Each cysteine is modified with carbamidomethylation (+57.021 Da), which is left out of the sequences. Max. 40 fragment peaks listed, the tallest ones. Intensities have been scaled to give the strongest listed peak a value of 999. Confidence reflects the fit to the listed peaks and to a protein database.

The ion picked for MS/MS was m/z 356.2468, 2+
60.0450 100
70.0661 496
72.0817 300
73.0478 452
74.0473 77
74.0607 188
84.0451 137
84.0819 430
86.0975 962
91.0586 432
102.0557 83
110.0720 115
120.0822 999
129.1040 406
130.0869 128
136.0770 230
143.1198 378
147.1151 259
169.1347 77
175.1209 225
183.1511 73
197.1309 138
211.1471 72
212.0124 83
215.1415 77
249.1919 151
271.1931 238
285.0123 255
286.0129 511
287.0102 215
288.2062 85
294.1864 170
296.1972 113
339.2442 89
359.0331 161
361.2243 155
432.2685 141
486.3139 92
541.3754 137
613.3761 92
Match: unidentified
Observed mass: 710.479 Da

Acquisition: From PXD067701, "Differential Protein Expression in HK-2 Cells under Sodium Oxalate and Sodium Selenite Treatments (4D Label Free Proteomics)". Sample from Homo sapiens. Experimental condition: strain: HK-2; material: cells. Cleavage enzyme: trypsin. Measured on Q Exactive (HCD).